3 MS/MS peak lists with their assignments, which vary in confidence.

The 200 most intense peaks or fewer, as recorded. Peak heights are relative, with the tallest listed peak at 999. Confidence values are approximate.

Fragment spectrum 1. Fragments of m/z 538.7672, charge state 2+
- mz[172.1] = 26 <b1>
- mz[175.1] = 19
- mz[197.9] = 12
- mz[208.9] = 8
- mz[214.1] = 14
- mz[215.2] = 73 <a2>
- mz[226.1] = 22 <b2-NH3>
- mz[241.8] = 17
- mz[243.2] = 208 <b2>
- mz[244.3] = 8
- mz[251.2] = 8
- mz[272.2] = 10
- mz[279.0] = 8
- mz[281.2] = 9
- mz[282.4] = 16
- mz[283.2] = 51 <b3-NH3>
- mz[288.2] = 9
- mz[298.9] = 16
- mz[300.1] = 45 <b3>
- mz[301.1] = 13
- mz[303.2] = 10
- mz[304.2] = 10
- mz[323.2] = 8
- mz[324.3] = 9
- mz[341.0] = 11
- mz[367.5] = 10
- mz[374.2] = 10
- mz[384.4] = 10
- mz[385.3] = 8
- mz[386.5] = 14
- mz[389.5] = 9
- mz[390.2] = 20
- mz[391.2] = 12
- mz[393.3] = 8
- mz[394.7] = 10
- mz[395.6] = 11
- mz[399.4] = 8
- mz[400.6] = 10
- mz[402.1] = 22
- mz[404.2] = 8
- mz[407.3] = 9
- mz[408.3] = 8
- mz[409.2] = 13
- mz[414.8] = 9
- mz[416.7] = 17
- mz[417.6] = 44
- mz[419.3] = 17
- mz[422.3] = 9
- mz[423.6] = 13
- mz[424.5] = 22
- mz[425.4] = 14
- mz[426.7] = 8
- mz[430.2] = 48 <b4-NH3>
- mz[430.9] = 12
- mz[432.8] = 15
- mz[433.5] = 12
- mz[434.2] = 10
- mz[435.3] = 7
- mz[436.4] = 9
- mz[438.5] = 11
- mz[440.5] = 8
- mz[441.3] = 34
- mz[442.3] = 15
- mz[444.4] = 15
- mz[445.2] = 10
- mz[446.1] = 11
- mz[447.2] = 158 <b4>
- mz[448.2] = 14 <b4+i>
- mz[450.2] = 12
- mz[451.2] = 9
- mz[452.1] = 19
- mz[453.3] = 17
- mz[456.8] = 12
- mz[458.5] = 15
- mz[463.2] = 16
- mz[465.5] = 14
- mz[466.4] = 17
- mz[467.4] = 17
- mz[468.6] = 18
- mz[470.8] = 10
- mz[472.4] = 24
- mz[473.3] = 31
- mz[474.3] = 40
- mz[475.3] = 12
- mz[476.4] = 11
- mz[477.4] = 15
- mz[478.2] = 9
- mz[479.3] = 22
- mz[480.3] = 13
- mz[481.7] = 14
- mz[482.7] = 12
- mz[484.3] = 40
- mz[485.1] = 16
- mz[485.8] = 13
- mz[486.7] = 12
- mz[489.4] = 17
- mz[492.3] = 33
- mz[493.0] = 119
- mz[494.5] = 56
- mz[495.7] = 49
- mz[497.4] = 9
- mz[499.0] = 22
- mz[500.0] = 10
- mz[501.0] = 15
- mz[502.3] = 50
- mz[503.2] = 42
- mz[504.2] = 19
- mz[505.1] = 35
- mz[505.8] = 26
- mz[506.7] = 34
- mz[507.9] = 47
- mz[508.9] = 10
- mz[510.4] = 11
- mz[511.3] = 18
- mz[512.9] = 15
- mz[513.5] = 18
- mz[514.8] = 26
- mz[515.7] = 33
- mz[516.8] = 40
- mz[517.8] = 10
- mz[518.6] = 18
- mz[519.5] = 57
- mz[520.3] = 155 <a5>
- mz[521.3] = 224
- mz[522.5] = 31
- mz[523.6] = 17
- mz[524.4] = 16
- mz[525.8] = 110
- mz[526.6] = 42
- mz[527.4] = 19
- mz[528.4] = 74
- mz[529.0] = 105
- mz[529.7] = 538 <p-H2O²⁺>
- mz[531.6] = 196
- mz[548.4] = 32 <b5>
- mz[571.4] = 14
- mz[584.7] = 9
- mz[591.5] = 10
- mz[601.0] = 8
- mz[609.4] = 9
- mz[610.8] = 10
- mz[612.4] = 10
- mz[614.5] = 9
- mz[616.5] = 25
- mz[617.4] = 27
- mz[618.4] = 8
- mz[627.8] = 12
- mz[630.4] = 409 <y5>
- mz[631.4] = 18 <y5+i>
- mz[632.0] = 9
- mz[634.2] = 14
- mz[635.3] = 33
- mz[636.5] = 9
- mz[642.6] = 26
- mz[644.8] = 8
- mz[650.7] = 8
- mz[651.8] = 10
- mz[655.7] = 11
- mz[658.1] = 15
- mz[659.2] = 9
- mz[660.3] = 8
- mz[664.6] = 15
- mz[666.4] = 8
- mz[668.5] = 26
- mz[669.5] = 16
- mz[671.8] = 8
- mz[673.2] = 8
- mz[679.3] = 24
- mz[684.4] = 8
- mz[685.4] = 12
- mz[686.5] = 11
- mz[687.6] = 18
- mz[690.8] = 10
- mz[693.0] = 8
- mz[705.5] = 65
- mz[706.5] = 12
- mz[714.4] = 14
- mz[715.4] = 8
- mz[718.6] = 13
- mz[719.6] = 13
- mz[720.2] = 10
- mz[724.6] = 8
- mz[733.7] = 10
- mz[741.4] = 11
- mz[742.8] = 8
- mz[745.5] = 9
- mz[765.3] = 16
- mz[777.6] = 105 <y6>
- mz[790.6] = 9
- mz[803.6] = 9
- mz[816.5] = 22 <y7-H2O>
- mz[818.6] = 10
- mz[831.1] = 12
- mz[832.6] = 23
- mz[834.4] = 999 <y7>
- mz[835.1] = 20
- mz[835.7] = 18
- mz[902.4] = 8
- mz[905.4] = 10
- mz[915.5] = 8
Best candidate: [+57.0215]-NAGFTPQER
Estimated confidence: likely

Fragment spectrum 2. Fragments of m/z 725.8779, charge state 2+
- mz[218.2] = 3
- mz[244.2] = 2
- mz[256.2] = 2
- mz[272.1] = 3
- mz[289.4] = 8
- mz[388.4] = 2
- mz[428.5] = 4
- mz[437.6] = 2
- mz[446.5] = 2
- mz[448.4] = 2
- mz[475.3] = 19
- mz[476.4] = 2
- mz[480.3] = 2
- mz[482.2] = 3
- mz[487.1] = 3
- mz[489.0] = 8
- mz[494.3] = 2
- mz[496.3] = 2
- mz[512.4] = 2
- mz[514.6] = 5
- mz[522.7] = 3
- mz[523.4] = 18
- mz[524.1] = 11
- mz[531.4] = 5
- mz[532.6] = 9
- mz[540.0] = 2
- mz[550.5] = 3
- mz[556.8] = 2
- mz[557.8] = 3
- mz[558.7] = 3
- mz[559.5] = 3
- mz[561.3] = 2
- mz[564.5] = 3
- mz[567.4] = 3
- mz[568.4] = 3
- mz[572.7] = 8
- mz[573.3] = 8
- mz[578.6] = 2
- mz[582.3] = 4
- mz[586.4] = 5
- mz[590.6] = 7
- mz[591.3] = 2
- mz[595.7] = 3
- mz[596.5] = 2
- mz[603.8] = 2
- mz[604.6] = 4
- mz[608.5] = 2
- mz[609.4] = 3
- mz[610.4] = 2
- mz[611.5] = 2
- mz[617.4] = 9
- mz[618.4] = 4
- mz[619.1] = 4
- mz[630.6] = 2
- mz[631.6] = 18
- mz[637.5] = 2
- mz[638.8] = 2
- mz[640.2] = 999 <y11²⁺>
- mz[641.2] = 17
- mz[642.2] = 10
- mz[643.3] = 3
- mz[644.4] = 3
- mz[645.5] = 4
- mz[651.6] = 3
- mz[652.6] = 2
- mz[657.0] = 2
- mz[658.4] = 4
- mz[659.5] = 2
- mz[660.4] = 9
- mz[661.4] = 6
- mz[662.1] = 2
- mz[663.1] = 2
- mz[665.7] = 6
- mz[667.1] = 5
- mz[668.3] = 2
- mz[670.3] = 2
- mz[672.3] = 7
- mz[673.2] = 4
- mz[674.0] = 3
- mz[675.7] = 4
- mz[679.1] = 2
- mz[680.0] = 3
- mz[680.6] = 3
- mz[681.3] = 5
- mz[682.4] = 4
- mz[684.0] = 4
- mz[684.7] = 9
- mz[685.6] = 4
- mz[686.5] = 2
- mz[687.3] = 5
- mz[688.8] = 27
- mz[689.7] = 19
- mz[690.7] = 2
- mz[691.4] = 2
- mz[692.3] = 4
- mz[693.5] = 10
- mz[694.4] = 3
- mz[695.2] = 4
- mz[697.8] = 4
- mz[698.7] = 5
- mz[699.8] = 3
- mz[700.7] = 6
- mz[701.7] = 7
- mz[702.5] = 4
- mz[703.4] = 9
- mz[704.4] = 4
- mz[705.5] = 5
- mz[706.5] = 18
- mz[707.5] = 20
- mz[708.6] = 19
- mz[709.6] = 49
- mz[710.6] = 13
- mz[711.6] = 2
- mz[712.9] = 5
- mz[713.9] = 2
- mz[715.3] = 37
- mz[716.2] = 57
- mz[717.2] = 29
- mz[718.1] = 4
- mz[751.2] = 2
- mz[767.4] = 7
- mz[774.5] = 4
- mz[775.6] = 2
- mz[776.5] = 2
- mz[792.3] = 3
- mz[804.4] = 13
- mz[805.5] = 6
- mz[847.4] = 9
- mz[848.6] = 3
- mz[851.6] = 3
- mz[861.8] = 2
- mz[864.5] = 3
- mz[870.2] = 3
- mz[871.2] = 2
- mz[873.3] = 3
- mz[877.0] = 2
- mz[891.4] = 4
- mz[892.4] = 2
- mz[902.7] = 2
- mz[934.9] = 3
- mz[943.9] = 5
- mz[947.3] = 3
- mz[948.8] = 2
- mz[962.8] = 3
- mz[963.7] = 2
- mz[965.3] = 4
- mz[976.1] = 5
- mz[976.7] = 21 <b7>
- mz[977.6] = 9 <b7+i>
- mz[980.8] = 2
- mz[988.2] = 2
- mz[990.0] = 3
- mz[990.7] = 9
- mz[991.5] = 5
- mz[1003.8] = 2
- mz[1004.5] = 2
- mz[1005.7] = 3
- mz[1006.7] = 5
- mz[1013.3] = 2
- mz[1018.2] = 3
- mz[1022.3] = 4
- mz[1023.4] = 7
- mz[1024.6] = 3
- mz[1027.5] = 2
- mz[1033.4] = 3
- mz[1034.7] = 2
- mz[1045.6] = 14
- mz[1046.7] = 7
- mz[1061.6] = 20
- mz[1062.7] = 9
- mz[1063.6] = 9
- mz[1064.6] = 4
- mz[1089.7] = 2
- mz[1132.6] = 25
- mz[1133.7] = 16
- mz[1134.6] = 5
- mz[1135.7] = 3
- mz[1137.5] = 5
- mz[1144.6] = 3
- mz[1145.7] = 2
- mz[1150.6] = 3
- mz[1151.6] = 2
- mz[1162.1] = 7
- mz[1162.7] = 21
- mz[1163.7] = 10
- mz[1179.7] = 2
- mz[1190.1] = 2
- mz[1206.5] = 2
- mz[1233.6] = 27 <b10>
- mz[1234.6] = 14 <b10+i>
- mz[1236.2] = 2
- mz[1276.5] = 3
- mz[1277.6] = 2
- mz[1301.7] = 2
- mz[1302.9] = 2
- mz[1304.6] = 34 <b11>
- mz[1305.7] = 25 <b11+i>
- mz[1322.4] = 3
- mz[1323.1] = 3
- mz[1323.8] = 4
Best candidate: [+57.0215]-DVRQQYESVAAK
Estimated confidence: long shot
Close rivals: D[+57.0215]VRQQYESVAAK (long shot)
Same sequence; the site is what is uncertain.

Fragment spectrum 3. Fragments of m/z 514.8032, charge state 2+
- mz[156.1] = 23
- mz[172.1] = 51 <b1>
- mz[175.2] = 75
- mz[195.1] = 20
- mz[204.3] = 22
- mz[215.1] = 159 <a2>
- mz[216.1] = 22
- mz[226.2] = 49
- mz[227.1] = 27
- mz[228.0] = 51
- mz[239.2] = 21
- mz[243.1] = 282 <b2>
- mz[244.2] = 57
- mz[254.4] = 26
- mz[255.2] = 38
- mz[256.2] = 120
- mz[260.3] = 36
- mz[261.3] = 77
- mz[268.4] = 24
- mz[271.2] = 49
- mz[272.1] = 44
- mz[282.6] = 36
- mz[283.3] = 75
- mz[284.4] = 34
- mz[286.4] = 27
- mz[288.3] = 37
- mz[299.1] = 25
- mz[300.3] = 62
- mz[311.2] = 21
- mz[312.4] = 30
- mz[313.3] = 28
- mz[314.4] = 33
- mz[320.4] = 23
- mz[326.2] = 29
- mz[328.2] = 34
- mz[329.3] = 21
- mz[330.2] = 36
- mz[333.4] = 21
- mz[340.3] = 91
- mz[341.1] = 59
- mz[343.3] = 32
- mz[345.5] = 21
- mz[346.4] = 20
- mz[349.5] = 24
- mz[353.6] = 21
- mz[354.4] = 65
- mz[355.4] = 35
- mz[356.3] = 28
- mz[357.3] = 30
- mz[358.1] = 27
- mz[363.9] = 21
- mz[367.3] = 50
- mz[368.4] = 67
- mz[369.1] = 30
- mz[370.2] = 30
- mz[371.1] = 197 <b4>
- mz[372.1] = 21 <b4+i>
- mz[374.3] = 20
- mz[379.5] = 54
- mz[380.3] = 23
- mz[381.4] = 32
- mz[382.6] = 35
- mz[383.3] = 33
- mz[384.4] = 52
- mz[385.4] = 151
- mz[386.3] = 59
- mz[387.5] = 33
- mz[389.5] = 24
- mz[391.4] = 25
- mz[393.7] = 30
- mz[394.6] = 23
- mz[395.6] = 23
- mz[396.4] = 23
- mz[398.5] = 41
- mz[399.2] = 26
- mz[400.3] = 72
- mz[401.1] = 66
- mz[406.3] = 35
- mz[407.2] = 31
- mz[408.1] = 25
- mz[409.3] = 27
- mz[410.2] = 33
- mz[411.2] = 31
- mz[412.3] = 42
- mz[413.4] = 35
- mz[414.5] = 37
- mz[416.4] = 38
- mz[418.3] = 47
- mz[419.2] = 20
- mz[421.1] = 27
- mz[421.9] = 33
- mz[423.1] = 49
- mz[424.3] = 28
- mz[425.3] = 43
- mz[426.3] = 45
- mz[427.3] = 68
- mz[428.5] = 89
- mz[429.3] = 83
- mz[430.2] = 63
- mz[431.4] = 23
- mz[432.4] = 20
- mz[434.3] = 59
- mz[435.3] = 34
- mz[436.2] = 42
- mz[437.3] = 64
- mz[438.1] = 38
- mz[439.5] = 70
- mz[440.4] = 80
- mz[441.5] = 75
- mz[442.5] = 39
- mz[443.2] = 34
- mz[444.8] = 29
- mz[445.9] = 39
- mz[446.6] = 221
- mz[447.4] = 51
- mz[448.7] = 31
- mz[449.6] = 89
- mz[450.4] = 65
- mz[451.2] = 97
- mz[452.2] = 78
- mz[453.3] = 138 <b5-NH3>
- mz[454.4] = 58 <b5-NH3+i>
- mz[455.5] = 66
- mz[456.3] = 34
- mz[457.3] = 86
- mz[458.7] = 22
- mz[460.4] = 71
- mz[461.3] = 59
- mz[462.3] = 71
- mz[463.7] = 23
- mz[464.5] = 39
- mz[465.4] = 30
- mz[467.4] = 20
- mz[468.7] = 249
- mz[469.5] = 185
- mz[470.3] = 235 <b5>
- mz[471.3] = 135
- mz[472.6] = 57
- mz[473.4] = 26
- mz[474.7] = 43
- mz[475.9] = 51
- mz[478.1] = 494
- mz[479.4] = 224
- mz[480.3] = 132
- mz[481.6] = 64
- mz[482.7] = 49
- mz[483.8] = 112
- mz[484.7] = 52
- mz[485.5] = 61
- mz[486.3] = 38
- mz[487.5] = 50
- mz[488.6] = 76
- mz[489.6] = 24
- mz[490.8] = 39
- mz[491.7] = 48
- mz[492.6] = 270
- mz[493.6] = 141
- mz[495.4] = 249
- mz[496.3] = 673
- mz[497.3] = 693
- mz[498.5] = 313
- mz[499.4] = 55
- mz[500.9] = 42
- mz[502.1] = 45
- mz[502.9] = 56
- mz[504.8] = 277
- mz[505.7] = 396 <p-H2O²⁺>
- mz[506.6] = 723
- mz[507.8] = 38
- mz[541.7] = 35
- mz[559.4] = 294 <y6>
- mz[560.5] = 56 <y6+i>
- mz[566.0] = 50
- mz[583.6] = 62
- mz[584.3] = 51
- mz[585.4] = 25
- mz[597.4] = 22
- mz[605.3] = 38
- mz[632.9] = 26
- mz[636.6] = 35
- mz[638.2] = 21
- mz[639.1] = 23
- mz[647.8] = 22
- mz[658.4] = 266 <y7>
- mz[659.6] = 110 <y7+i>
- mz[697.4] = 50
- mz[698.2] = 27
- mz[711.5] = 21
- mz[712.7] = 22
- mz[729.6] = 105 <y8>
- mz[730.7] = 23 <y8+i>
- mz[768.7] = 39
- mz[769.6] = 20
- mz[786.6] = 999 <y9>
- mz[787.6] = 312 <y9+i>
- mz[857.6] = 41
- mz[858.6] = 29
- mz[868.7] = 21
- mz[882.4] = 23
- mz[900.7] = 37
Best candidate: [+57.0215]-NAGAVIGKGGK
Estimated confidence: toss-up

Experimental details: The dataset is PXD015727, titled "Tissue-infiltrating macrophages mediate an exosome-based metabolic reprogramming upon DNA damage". Sample species: Mus musculus. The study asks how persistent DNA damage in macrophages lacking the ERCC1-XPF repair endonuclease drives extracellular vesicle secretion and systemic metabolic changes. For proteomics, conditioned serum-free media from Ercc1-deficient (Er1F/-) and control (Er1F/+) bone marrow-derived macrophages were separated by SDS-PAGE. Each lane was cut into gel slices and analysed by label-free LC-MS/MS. For digestion, trypsin was used. The instrument was LTQ Orbitrap. Fragment m/z values are accurate only to about 0.5.